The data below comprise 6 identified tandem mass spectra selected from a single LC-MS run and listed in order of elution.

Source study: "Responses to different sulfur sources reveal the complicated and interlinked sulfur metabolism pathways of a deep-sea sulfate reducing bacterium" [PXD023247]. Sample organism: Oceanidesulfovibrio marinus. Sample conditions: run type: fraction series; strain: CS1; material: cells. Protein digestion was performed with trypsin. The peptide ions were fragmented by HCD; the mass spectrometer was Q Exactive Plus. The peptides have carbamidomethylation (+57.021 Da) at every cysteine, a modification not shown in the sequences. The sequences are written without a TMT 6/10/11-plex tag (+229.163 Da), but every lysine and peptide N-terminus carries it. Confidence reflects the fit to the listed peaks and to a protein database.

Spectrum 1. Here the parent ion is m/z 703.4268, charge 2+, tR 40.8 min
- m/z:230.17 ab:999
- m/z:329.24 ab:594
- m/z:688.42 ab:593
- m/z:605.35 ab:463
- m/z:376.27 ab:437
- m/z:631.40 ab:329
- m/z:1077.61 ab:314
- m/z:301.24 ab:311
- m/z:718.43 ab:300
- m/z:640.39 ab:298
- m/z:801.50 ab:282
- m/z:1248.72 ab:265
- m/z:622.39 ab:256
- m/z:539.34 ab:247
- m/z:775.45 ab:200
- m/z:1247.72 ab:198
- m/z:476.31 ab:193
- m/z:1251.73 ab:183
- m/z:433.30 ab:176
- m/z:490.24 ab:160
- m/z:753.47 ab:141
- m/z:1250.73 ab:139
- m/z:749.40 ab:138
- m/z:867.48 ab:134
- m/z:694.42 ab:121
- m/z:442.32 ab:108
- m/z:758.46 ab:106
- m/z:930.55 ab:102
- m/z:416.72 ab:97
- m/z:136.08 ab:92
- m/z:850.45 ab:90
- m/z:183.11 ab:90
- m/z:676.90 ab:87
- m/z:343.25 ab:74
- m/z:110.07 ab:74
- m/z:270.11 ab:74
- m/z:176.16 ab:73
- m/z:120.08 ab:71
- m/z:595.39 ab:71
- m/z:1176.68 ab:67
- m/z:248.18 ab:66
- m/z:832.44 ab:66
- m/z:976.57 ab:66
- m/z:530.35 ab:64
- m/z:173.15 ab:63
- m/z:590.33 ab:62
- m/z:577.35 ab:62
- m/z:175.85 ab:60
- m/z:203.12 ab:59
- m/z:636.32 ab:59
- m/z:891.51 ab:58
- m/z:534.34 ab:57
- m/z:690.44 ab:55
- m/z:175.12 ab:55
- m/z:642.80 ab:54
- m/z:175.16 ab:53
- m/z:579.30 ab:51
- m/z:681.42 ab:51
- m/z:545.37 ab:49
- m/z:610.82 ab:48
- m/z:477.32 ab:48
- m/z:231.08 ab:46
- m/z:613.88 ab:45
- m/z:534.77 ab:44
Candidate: VFELGPTGK
Reliability: 99%
Mods: only the fixed ones
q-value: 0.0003
Taxon: Oceanidesulfovibrio marinus
Matched peaks:
| m/z | ion |
|---|---|
| 230.17 | intact tag |
| 329.24 | b(1) |
| 688.42 | y(5) |
| 605.35 | b(3) |
| 376.27 | y(1) |
| 631.40 | y(4) |
| 1077.61 | y(8) |
| 301.24 | a(1) |
| 718.43 | b(4) |
| 801.50 | y(6) |
| 775.45 | b(5) |
| 476.31 | b(2) |
| 433.30 | y(2) |
| 694.42 | parent-H2O(2+) |
| 930.55 | y(7) |
| 120.08 | immonium F |
| 577.35 | a(3) |
| 534.34 | y(3) |
| 690.44 | a(4) |

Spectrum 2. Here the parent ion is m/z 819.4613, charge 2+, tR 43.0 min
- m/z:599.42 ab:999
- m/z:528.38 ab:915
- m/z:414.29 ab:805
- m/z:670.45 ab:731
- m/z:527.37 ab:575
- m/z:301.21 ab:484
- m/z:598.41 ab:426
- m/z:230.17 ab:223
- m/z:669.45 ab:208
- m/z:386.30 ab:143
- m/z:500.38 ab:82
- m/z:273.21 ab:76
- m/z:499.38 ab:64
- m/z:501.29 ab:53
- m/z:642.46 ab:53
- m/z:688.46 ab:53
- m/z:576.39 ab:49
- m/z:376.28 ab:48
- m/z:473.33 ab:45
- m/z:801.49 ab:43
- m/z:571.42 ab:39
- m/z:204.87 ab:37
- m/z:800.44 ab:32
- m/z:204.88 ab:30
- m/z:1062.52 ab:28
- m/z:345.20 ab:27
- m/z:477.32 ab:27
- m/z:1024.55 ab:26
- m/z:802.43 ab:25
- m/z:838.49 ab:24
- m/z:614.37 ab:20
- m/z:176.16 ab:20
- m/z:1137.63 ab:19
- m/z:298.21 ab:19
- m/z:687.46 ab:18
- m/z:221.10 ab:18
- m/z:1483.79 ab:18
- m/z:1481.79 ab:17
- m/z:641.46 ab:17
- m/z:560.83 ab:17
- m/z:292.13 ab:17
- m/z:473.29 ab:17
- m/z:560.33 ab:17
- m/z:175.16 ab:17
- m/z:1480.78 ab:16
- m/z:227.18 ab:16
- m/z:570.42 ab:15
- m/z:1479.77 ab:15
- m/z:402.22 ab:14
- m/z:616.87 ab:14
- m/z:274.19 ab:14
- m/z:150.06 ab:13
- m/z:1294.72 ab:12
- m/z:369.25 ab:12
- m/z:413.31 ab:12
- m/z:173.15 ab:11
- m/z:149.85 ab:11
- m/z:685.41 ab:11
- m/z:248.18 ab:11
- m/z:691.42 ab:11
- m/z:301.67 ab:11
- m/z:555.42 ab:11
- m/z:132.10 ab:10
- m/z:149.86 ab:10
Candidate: DGVIADFDVTK
Reliability: 90%
Mods: only the fixed ones
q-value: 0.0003
Taxon: Oceanidesulfovibrio marinus
Matched peaks:
| m/z | ion |
|---|---|
| 230.17 | intact tag |
| 501.29 | b(3) |
| 576.39 | y(3) |
| 376.28 | y(1) |
| 800.44 | b(6) |
| 1062.52 | b(8) |
| 345.20 | b(1) |
| 477.32 | y(2) |
| 1024.55 | y(7) |
| 838.49 | y(5) |
| 614.37 | b(4) |
| 1137.63 | y(8) |
| 473.29 | a(3) |
| 402.22 | b(2) |
| 685.41 | b(5) |
| 691.42 | y(4) |

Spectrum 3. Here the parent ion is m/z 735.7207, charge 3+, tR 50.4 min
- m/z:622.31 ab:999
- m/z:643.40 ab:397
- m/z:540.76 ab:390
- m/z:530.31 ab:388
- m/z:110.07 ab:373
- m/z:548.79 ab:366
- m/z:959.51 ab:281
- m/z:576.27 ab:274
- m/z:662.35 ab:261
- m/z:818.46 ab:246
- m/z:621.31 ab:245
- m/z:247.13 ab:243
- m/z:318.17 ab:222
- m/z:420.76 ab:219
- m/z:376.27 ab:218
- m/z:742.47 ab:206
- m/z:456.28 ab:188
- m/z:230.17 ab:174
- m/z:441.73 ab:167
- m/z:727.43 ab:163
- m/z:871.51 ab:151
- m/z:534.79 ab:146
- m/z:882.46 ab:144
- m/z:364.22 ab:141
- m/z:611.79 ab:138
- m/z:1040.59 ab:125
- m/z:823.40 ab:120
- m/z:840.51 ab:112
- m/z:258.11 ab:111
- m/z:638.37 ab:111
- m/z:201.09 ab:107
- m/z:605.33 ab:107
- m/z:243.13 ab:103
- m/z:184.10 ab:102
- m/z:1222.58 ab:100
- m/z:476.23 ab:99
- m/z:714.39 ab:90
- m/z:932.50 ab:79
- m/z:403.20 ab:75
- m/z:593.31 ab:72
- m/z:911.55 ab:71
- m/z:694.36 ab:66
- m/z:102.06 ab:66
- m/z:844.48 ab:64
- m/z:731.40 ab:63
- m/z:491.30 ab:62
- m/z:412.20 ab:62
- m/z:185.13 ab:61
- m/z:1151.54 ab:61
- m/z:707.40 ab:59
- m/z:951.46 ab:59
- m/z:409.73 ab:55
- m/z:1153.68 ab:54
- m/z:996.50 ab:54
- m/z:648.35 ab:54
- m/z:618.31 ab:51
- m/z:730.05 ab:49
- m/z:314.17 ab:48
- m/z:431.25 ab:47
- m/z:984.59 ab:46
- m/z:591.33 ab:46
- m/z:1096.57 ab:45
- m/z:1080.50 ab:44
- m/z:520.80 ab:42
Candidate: MQELLDHLNPM[Oxidation]FDK
Reliability: 99%
Mods: oxidation on M11
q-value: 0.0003
Taxon: Oceanidesulfovibrio marinus
Matched peaks:
| m/z | ion |
|---|---|
| 110.07 | immonium H |
| 548.79 | b(7)(2+) |
| 959.51 | b(6) |
| 662.35 | b(9)(2+) |
| 818.46 | y(5)-CH4SO |
| 376.27 | y(1) |
| 230.17 | intact tag |
| 441.73 | y(5)(2+) |
| 882.46 | y(5) |
| 638.37 | y(3) |
| 605.33 | b(8)(2+) |
| 714.39 | parent-CH4SO(3+) |
| 932.50 | y(6)-CH4SO |
| 102.06 | immonium E |
| 844.48 | b(5) |
| 731.40 | b(4) |
| 491.30 | y(2) |
| 409.73 | y(5)-CH4SO(2+) |
| 996.50 | y(6) |
| 618.31 | b(3) |
| 730.05 | parent-NH3(3+) |
| 1096.57 | b(7) |

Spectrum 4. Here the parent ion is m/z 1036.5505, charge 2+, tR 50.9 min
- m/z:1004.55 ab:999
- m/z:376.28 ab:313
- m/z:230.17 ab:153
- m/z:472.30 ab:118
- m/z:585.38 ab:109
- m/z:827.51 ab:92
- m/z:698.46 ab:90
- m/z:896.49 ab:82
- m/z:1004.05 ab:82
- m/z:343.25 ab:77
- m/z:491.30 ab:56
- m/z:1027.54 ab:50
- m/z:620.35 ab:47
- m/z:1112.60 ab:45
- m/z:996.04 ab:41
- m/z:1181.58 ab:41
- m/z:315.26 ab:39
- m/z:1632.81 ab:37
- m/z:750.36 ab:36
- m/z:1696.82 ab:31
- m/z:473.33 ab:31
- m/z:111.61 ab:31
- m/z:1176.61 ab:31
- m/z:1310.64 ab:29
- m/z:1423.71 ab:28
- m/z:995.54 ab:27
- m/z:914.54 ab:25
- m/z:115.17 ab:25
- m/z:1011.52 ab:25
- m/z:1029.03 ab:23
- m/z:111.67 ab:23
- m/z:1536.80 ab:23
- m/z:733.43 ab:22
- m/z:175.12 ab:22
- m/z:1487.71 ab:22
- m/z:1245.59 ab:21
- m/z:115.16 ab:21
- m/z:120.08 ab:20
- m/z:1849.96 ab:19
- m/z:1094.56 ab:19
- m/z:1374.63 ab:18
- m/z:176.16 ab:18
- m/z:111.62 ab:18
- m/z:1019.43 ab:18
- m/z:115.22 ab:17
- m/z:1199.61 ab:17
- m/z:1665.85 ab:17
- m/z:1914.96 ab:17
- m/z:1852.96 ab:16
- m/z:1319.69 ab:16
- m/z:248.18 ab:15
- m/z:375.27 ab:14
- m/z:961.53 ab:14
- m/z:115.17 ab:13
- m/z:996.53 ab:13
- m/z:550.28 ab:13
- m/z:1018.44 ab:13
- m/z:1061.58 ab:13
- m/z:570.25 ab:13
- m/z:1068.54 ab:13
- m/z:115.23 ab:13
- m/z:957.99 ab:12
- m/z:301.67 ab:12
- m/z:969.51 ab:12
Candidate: LELLESM[Oxidation]DYLEDK
Reliability: 99%
Mods: oxidation on M7
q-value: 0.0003
Matched peaks:
| m/z | ion |
|---|---|
| 1004.55 | parent-CH4SO(2+) |
| 376.28 | y(1) |
| 230.17 | intact tag |
| 472.30 | b(2) |
| 585.38 | b(3) |
| 827.51 | b(5) |
| 698.46 | b(4) |
| 896.49 | y(5) |
| 343.25 | b(1) |
| 491.30 | y(2) |
| 1027.54 | parent-H2O(2+) |
| 620.35 | y(3) |
| 1112.60 | b(8)-CH4SO |
| 1181.58 | y(8)-CH4SO |
| 315.26 | a(1) |
| 1632.81 | b(12)-CH4SO |
| 1696.82 | b(12) |
| 1176.61 | b(8) |
| 1310.64 | y(9)-CH4SO |
| 1423.71 | y(10)-CH4SO |
| 914.54 | b(6) |
| 1011.52 | y(6) |
| 1536.80 | y(11)-CH4SO |
| 733.43 | y(4) |
| 1487.71 | y(10) |
| 1245.59 | y(8) |
| 1094.56 | y(7)-CH4SO |
| 1374.63 | y(9) |
| 1665.85 | y(12)-CH4SO |
| 1061.58 | b(7) |

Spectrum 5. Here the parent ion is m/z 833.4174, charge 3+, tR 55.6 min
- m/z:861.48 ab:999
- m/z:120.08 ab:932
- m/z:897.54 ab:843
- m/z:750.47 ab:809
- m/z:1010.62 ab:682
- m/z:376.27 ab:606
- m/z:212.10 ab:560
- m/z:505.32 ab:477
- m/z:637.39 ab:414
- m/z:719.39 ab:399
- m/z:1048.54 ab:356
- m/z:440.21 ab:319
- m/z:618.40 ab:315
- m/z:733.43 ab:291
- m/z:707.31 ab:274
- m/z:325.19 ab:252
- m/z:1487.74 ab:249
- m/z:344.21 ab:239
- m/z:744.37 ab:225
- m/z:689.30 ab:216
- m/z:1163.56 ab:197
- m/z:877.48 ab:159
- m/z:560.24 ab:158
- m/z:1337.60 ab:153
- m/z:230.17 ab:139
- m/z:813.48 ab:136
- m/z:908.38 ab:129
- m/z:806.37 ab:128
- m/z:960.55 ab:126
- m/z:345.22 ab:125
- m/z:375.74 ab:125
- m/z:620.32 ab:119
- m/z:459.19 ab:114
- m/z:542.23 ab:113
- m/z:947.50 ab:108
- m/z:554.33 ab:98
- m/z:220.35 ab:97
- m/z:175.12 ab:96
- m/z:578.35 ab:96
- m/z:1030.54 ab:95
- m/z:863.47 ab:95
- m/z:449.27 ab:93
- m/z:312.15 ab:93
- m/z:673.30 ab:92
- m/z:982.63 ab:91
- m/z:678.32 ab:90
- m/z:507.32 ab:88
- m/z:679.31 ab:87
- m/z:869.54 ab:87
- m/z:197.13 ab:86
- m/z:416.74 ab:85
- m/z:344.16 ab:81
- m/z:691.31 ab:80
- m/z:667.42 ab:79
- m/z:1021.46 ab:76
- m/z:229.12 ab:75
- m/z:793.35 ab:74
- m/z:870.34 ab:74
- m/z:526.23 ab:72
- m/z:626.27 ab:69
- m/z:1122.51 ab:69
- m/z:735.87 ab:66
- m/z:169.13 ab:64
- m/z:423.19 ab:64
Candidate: GFDAVIDTIGGTTLDDSMDAVR
Reliability: 99%
Mods: only the fixed ones
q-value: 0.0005
Taxon: Oceanidesulfovibrio marinus
Matched peaks:
| m/z | ion |
|---|---|
| 120.08 | immonium F |
| 719.39 | b(5) |
| 1048.54 | b(8) |
| 1337.60 | y(13) |
| 230.17 | intact tag |
| 908.38 | y(8) |
| 345.22 | y(3) |
| 620.32 | b(4) |
| 947.50 | b(7) |
| 175.12 | y(1) |
| 1030.54 | b(8)-H2O |
| 678.32 | y(6) |
| 1021.46 | y(9) |
| 793.35 | y(7) |
| 1122.51 | y(10) |
Probable co-eluting peptide: NPPVIFIPNLDGEEDLEK, charge 3, m/z 833.13; its peaks: y(1) 376.27, y(2) 505.32, y(3) 618.40, b(4) 637.39, y(4) 733.43, b(5) 750.47, b(6) 897.54, b(7) 1010.62, y(8) 1163.56, y(11) 1487.74

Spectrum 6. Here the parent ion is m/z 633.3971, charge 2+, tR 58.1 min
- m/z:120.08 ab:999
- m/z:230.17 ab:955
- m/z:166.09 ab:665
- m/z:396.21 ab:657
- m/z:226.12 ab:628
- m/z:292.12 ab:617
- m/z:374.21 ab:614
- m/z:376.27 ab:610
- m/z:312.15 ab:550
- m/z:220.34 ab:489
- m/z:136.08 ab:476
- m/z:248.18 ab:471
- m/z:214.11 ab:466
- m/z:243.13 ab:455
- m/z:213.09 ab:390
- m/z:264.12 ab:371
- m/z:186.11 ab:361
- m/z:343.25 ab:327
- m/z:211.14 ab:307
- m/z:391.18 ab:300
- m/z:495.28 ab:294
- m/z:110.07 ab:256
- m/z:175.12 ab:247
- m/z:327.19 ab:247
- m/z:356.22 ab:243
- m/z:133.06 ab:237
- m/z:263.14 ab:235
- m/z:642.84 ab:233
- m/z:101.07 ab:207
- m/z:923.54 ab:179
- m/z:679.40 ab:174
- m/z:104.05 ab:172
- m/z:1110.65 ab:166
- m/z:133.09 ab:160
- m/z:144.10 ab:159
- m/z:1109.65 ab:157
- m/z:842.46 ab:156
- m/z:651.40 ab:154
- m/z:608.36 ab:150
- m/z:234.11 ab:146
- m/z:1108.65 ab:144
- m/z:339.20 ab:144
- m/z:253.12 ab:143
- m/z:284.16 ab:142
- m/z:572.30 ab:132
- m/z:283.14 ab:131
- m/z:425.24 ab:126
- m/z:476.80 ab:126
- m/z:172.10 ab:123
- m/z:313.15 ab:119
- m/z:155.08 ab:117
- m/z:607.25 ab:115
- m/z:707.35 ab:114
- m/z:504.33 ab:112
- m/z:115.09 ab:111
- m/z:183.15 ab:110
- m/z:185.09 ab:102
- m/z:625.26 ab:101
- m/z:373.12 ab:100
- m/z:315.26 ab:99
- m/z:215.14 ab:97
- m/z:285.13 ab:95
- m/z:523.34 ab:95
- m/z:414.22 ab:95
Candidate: ITEGIFK
Reliability: 90%
Mods: only the fixed ones
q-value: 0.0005
Taxon: Oceanidesulfovibrio marinus
Matched peaks:
| m/z | ion |
|---|---|
| 120.08 | immonium F |
| 230.17 | intact tag |
| 376.27 | y(1) |
| 343.25 | b(1) |
| 923.54 | y(6) |
| 315.26 | a(1) |
| 523.34 | y(2) |